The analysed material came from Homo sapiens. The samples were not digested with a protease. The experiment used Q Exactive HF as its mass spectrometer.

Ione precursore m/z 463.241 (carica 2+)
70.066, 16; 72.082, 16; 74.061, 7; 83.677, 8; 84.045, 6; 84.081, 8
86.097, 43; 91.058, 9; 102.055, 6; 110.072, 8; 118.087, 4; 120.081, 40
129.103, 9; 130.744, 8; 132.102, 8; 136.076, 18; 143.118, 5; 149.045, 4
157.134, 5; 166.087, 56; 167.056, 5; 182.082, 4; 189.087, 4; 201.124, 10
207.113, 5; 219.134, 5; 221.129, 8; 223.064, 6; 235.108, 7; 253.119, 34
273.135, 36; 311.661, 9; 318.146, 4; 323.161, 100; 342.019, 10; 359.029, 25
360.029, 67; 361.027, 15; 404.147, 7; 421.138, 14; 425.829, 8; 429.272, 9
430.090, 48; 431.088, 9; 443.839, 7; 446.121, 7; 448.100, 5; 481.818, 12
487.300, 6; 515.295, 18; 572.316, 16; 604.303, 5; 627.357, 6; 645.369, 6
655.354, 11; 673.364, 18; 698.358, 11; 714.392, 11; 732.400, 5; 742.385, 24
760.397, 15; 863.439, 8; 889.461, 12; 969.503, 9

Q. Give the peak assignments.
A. imm. T at 74.061; imm. L/I at 86.097; imm. F at 120.081; y1 at 166.087; y2-H2O at 235.108; y2 at 253.119; a5 at 487.300; b5 at 515.295; b6 at 572.316; a7 at 645.369; b7-H2O at 655.354; b7 at 673.364; a8 at 732.400; b8-H2O at 742.385; b8 at 760.397

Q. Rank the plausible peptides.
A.
#1 GRSTIGTSF 0.99